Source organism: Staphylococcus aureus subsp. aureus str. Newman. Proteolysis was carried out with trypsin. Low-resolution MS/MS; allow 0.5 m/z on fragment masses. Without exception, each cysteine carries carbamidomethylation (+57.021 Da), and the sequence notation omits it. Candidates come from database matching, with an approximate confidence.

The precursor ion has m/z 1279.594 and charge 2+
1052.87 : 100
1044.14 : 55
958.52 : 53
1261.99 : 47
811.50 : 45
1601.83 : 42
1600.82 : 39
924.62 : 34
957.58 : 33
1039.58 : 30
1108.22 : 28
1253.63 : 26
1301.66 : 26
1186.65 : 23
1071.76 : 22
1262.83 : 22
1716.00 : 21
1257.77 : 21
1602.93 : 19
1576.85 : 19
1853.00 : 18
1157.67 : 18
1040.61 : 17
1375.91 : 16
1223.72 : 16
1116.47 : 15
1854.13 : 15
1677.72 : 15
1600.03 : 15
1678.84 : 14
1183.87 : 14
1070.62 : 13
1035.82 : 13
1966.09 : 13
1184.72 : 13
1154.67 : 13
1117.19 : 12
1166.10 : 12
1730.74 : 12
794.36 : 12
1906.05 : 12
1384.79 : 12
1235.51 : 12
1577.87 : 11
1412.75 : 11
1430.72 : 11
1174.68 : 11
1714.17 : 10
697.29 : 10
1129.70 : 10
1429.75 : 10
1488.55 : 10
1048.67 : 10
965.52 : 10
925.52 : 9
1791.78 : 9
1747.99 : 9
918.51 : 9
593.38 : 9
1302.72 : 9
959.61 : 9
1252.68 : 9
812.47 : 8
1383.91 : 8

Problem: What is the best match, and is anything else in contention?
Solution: LNVQPTNNTFQDFDINYNGDTK
Probability correct: 99%

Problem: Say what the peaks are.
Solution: 811.50 y7, 812.47 y7 13C, 924.62 y8, 925.52 y8 13C, 965.52 b9-NH3, 1039.58 y9, 1040.61 y9 13C, 1052.87 y18²⁺, 1129.70 b10, 1166.10 y20²⁺, 1186.65 y10, 1257.77 b11, 1301.66 y11, 1302.72 y11 13C, 1412.75 y12-NH3, 1429.75 y12, 1430.72 y12 13C, 1576.85 y13, 1577.87 y13 13C, 1677.72 y14, 1678.84 y14 13C, 1747.99 b15, 1791.78 y15, 1906.05 y16

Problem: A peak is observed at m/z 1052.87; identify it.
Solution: Peak at m/z 1052.87, assigned y18²⁺: the last 18 residues (PTNNTFQDFDINYNGDTK), charge 2+.